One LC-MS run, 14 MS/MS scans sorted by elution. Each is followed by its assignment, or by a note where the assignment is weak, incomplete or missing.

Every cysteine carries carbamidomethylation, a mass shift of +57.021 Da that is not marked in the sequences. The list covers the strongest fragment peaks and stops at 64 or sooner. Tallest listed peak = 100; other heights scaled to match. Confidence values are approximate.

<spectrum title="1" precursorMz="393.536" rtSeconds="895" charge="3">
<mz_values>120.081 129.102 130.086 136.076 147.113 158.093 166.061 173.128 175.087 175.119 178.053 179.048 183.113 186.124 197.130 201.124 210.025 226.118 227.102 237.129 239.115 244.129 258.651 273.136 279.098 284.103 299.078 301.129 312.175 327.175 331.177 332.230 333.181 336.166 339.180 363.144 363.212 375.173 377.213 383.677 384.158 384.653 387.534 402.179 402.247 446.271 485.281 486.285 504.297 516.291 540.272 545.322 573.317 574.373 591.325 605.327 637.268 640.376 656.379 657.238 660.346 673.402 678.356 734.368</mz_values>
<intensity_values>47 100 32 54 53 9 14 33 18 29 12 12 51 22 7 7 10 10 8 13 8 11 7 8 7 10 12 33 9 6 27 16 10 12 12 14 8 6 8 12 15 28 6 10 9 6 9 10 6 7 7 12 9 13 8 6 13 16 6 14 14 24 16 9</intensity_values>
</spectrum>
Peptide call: YHTVSGW(ox)GKK
Confidence: 75%
Other candidates: other, 25%
Assignments:
mz,ion
129.10,y1-18
130.09,y1-17
136.08,immonium Y
147.11,y1
226.12,int VSG-18
244.13,int VSG
273.14,a2
301.13,b2
332.23,y3
339.18,y9^3
387.53,precursor-18^3
402.18,b3
516.29,y4-18
591.33,y5
660.35,y6-18
678.36,y6

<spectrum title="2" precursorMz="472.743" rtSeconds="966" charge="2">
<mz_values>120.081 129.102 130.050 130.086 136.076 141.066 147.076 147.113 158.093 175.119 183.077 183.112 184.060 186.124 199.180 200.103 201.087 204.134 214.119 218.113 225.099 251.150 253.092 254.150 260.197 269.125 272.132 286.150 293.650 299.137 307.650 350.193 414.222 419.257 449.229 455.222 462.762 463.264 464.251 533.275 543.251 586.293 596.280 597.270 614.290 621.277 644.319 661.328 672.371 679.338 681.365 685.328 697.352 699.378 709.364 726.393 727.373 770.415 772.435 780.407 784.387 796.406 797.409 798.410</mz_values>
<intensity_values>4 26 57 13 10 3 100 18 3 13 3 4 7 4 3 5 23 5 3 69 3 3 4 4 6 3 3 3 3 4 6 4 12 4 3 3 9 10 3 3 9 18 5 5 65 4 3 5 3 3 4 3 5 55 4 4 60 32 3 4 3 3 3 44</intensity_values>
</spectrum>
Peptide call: EREQAIAQ
Confidence: 95%
Assignments:
mz,ion
130.05,y1-17
147.08,y1
200.10,y2-18
201.09,y2-17
218.11,y2
269.13,b2-17
272.13,b4^2
286.15,b2
299.14,b5-17^2
307.65,b5^2
543.25,b4
586.29,a5
596.28,b5-18
614.29,b5
699.38,a6
709.36,b6-18
727.37,b6
770.42,a7
780.41,b7-18
798.41,b7

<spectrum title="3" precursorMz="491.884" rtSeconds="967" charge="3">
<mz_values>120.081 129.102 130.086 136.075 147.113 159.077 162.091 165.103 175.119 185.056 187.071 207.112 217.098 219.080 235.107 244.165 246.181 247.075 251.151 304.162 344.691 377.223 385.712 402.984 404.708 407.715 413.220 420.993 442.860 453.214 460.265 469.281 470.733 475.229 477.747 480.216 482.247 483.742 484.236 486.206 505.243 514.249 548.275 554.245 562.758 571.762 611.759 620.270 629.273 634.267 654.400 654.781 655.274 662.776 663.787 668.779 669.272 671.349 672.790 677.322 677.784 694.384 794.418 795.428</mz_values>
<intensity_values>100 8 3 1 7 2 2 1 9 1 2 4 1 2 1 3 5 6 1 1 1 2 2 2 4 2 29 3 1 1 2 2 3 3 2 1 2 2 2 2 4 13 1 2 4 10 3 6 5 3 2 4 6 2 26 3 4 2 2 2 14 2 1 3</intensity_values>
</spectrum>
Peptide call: FSD(-h2o)DSDHVERER
Confidence: 40%
Other candidates: FSDD(-h2o)SDHVERER, 35%; FS(-h2o)DDSDHVERER, 5%; FSDDS(-h2o)DHVERER, 5%
Assignments under the best match:
mz,ion
120.08,immonium F
175.12,y1
185.06,int SD(-h2o)
207.11,a2
217.10,b2-18
235.11,b2
304.16,y2
344.69,y5^2
404.71,y6-17^2
413.22,y6^2
442.86,y11^3
460.27,y3
470.73,y7^2
486.21,precursor-17^3
505.24,y8-18^2
514.25,y8^2
562.76,y9-18^2
571.76,y9^2
611.76,y10-17^2
620.27,y10^2
654.78,y11-18^2
655.27,y11-17^2
663.79,y11^2
671.35,y5-17

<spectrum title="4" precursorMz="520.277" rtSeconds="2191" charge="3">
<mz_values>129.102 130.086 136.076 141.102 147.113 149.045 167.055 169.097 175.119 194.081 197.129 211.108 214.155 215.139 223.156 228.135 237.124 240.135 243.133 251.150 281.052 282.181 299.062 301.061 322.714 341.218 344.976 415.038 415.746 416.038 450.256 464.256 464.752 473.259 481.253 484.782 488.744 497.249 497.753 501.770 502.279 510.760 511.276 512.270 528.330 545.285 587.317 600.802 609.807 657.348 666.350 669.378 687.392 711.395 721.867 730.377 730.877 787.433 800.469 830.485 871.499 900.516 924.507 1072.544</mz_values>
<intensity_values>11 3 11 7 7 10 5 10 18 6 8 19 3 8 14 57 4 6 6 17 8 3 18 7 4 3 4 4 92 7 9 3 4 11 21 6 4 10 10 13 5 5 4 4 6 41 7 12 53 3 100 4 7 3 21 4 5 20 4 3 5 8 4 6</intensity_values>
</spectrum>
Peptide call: VQIESGN(deam)GEVTLRR
Confidence: 99%
Assignments:
mz,ion
175.12,y1
197.13,int TL-18
211.11,b2-17
215.14,int TL
228.14,b2
243.13,int IE
322.71,y5^2
341.22,b3
415.75,y7^2
464.26,y8-18^2
473.26,y8^2
501.77,y9^2
528.33,y4-17
545.29,y10^2
600.80,y11-18^2
609.81,y11^2
657.35,y12-18^2
666.35,y12^2
721.87,y13-17^2
730.38,y13^2
730.88,y13^2 iso1
830.49,y7
1072.54,y10-17

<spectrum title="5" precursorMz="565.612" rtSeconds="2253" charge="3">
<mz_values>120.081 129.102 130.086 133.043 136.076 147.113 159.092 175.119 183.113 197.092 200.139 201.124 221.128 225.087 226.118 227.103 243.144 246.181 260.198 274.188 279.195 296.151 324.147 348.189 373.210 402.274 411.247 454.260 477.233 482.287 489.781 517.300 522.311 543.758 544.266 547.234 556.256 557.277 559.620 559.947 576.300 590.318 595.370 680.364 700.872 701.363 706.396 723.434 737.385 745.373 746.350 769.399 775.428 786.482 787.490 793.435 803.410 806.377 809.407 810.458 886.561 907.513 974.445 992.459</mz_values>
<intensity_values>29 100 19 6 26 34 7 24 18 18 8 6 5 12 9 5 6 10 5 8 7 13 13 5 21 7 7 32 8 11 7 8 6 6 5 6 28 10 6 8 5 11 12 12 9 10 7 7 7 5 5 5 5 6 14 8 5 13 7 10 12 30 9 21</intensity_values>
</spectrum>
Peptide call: M(ox)FTFPQQTNTAHVR isolated at M+1
Confidence: 50%
Other candidates: other, 50%
Assignments:
mz,ion
120.08,immonium F
175.12,y1
274.19,y2
411.25,y3
482.29,y4
576.30,y10^2

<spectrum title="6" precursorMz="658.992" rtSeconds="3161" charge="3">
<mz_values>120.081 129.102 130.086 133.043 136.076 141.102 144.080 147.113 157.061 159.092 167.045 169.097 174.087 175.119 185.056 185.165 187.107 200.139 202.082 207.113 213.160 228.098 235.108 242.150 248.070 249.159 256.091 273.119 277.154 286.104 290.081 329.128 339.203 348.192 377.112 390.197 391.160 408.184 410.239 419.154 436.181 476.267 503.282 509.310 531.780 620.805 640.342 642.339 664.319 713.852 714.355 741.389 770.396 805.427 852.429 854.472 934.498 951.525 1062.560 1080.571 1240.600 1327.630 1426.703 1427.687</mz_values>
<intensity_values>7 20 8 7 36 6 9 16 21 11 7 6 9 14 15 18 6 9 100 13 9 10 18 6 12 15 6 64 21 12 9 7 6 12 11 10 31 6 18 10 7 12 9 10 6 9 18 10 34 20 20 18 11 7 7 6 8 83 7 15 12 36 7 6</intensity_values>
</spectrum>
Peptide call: SNAYLVSCEPLTHLNEK
Confidence: 99%
Assignments:
mz,ion
129.10,y1-18
130.09,y1-17
133.04,immonium C(cam)
136.08,immonium Y
147.11,y1
169.10,int VS-18
174.09,a2
185.06,b2-17
185.17,int LV-28
187.11,int VS
202.08,b2
207.11,int AY-28
213.16,int LV
235.11,int AY
248.07,int SC
249.16,int YL-28
256.09,b3-17
273.12,b3
277.15,int YL
290.08,int CE
348.19,int AYL
377.11,int SCE
390.20,y3
419.15,b4-17
436.18,b4
476.27,y8^2
503.28,y4
531.78,y9-18^2
620.81,y10^2
640.34,y5
664.32,y11^2
713.85,y12^2
714.36,y12^2 iso1
741.39,y6
770.40,y13^2
854.47,y7
934.50,y8-17
951.53,y8
1062.56,y9-18
1080.57,y9
1240.60,y10
1327.63,y11
1426.70,y12

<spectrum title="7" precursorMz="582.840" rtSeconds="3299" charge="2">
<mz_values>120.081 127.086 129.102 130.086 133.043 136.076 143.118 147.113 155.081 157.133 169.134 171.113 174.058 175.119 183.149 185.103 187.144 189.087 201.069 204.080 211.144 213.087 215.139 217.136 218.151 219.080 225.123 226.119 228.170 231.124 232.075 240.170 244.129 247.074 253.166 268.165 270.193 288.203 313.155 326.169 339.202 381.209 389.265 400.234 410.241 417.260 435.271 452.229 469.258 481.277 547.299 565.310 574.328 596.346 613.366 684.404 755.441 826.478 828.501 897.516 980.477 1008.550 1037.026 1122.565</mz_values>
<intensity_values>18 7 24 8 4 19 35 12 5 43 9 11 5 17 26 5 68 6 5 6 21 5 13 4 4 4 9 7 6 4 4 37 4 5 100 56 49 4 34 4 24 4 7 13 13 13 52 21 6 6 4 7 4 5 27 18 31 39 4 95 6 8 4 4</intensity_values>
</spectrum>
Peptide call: (+26)-LQAAAAPLVER
Confidence: 90%
Assignments:
mz,ion
175.12,y1
240.17,a2
268.17,b2
339.20,b3
410.24,b4
481.28,b5
574.33,precursor-17^2
596.35,y5-17
613.37,y5
684.40,y6
755.44,y7
826.48,y8
897.52,y9
1008.55,y10-17

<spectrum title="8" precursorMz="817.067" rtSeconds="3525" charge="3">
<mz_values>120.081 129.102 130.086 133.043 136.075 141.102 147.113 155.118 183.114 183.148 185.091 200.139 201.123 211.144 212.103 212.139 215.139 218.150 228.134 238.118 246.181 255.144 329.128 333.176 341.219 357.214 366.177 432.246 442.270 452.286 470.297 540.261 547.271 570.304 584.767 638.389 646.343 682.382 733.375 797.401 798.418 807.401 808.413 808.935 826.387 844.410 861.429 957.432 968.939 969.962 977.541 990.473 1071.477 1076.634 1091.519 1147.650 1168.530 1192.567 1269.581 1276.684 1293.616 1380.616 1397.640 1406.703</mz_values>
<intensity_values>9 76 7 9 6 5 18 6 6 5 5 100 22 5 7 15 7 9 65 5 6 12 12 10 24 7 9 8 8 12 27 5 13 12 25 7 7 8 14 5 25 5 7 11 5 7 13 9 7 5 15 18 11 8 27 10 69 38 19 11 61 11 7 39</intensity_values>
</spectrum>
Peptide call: DIKLPACPRQ(deam)TPNCDTTSFVK
Confidence: 85%
Other candidates: other, 15%
Assignments:
mz,ion
120.08,immonium F
129.10,y1-18
130.09,y1-17
133.04,immonium C(cam)
147.11,y1
201.12,a2
246.18,y2
329.13,int PAC
333.18,y6-17^2
357.21,b3
452.29,b4-18
470.30,b4
584.77,y10^2
638.39,b6
682.38,y6
797.40,y7
798.42,b7
826.39,y14^2
957.43,y8
1071.48,y9
1168.53,y10
1269.58,y11
1380.62,y12-18

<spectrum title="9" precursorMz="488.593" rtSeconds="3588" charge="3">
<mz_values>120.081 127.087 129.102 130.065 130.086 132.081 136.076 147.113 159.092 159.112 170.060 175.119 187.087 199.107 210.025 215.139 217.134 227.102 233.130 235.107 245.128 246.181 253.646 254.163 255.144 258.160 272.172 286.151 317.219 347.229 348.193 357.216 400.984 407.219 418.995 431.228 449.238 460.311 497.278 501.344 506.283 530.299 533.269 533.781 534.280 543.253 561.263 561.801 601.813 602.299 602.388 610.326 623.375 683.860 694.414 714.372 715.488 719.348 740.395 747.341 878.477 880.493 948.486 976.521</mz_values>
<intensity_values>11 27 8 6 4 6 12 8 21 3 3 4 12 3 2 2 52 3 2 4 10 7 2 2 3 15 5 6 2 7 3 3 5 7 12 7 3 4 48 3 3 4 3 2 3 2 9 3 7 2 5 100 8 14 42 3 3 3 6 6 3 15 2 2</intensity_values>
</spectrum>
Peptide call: PFPEPRPHPHPR
Confidence: 99%
Assignments:
mz,ion
120.08,immonium F
175.12,y1
199.11,int PE-28
217.13,a2
227.10,int PE
245.13,b2
253.65,y4^2
254.16,y2-18
255.14,y2-17
272.17,y2
407.22,y10^3
497.28,y8^2
506.28,y4
561.80,y9^2
601.81,y10-17^2
610.33,y10^2
683.86,y11^2
714.37,int PEPRPH
740.40,y6
976.52,y8-17

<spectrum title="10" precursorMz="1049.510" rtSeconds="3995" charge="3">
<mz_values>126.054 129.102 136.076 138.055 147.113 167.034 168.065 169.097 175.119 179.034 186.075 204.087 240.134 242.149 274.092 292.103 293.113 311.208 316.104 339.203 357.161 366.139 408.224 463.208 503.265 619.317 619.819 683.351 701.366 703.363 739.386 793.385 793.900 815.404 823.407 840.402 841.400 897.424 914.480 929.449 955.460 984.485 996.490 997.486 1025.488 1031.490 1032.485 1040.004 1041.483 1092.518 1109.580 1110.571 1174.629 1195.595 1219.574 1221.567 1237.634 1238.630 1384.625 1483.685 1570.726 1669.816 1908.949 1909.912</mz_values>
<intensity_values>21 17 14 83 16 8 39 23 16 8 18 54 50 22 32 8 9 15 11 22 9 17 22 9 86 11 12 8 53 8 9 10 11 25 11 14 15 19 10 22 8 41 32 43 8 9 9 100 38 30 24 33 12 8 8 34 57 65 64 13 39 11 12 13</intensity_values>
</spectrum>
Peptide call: IHQQM(ox)SVGVLQ(deam)PAAVSVYEYNNPTPCVK
Confidence: 30%
Other candidates: IHQQM(ox)SVGVLQPAAVSVYEYNNPTPCVK isolated at M+1, 10%; other, 60%
Assignments under the best match:
mz,ion
129.10,y1-18
136.08,immonium Y
147.11,y1
240.13,int PAA
242.15,int AAV
339.20,int PAAV
357.16,int PCV
503.27,y4
619.82,b11^2
683.35,y6-18
701.37,y6
739.39,b14^2
815.40,y7
823.41,b16-18^2
840.40,b7
897.42,b8
929.45,y8
996.49,b9
1092.52,y9
1109.58,b10
1174.63,b11-64
1221.57,y10
1238.63,b11
1384.63,y11
1483.69,y12
1570.73,y13
1669.82,y14
1908.95,y17

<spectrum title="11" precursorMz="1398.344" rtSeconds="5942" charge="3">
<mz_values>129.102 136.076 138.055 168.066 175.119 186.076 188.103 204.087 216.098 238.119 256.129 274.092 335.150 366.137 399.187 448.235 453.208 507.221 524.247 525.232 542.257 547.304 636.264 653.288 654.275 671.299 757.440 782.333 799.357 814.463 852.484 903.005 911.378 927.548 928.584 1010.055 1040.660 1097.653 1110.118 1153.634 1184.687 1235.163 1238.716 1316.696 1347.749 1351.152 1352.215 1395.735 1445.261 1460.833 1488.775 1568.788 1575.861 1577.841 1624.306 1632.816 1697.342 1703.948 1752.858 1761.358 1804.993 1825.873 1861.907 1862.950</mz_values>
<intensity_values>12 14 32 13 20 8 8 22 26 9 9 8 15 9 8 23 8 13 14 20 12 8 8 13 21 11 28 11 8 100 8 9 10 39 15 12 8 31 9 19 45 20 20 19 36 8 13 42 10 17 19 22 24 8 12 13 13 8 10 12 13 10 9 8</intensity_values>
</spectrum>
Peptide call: NTGPTAEQEQCSVSAYYSTVDVTKDLYSGLIGPLVICR isolated at M+1
Confidence: 99%
Assignments:
mz,ion
136.08,immonium Y
175.12,y1
188.10,a2
216.10,b2
238.12,int TGP-18
256.13,int TGP
335.15,y2
399.19,int PTAE
448.24,y3
453.21,b5-18
524.25,b6-18
525.23,b6-17
542.26,b6
547.30,y4
653.29,b7-18
654.28,b7-17
671.30,b7
757.44,y6
782.33,b8-17
799.36,b8
814.46,y7
852.48,y15^2
903.01,y16^2
911.38,b9-17
927.55,y8
1010.06,y18^2
1097.65,y10
1110.12,y20^2
1153.63,y21^2
1184.69,y11
1235.16,y22^2
1316.70,y23^2
1347.75,y12
1352.22,y24^2
1395.74,y25^2
1445.26,y26^2
1460.83,y13
1488.78,y27^2
1568.79,y28^2
1575.86,y14
1624.31,y29-17^2
1632.82,y29^2
1697.34,y30^2
1703.95,y15
1752.86,y31-17^2
1761.36,y31^2
1804.99,y16
1825.87,y32^2

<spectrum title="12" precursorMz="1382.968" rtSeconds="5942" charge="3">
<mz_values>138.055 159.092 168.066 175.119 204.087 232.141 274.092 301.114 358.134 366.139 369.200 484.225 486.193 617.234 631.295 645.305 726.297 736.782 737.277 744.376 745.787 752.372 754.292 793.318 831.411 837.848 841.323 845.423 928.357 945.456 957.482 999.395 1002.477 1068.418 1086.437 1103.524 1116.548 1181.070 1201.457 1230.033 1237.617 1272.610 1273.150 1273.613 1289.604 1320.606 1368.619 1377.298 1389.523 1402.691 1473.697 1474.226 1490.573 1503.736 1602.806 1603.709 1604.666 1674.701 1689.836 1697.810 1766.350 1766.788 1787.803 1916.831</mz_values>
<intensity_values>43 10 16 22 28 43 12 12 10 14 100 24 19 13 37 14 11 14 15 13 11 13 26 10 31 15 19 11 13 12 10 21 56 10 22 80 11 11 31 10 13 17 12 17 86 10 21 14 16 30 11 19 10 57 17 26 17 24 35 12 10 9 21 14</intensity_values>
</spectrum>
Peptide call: DNQQMHSSASN(deam)GMTLALEQGDQLSVTLWTGNSIFDHGR
Confidence: 98%
Assignments:
mz,ion
159.09,immonium W
175.12,y1
232.14,y2
301.11,int QGD
358.13,b3
369.20,y3
484.23,y4
486.19,b4
617.23,b5
631.30,y5
645.31,y11^2
726.30,a6
736.78,b14-18^2
737.28,b14-18^2 iso1
744.38,y6
745.79,b14^2
752.37,y13^2
754.29,b6
793.32,b15-18^2
831.41,y7
837.85,b16^2
841.32,b7
845.42,y15^2
928.36,b8
945.46,y8
957.48,y17-17^2
999.40,b9
1002.48,y9
1068.42,b10-18
1086.44,b10
1103.52,y10
1201.46,b11
1289.60,y11
1377.30,precursor-17^3
1389.52,b13
1402.69,y12
1490.57,b14
1503.74,y13
1602.81,y14
1674.70,b16
1689.84,y15
1916.83,b18

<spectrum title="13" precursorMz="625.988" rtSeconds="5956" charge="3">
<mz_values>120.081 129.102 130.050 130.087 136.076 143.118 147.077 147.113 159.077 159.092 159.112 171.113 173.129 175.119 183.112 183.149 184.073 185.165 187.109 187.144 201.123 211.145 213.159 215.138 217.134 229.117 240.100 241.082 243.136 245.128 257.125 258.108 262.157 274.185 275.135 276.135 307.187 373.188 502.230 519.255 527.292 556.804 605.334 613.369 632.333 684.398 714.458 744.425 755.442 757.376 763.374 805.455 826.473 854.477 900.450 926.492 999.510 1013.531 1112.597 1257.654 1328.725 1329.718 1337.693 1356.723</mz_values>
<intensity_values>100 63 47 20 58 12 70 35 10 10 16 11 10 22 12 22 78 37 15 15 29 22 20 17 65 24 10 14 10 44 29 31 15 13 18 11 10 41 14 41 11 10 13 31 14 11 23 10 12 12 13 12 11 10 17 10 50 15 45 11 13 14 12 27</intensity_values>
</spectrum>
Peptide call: VSDGRLEIELPFPFQQ isolated at M+1
Confidence: 90%
Assignments:
mz,ion
120.08,immonium F
130.05,y1-17
147.08,y1
159.11,a2
187.11,b2
257.13,y2-18
258.11,y2-17
275.14,y2
373.19,int PFQ
502.23,y4-17
519.26,y4
556.80,b10^2
605.33,b11^2
757.38,b7
763.37,y6
999.51,b9
1112.60,b10
1328.73,a12
1329.72,a12 iso1
1356.72,b12

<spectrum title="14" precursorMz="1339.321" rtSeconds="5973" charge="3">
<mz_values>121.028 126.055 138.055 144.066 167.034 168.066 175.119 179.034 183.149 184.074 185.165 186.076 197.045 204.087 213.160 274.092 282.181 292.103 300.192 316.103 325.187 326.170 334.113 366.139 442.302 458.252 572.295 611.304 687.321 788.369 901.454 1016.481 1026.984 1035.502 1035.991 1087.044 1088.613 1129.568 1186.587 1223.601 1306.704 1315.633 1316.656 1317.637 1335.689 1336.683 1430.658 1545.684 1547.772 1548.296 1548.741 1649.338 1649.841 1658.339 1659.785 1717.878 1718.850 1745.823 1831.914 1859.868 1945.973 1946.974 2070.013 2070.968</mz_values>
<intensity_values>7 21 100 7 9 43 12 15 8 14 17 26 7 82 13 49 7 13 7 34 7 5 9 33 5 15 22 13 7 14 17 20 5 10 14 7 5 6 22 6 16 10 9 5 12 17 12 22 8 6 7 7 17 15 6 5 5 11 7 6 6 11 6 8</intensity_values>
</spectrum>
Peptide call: VLSLDDN(deam)QLSHIPDGLLDPLNSLDDEGLDLTDNPWR
Confidence: 40%
Other candidates: VLSLDDNQLSHIPDGLLDPLN(deam)SLDDEGLDLTDNPWR, 20%; VLSLDDNQ(deam)LSHIPDGLLDPLNSLDDEGLDLTDNPWR, 20%; VLSLDDNQLSHIPDGLLDPLNSLDDEGLDLTDNPWR isolated at M+1, 5%
Assignments under the best match:
mz,ion
175.12,y1
185.17,a2
213.16,b2
282.18,b3-18
300.19,b3
325.19,int PLN
326.17,int IPD
458.25,y3
572.30,y4
611.30,int PDGLLD
687.32,y5
788.37,y6
901.45,y7
1016.48,y8
1026.98,y18-17^2
1035.50,y18^2
1129.57,y9
1186.59,y10
1223.60,b11
1315.63,y11
1336.68,b12
1430.66,y12
1545.68,y13
1548.74,b14
1718.85,b16
1946.97,b18

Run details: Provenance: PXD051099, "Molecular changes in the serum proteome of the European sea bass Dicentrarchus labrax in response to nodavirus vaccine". Origin (species): Dicentrarchus labrax. The sample: material: blood serum. Cleaved with trypsin. The peptides were measured on Orbitrap Exploris 480.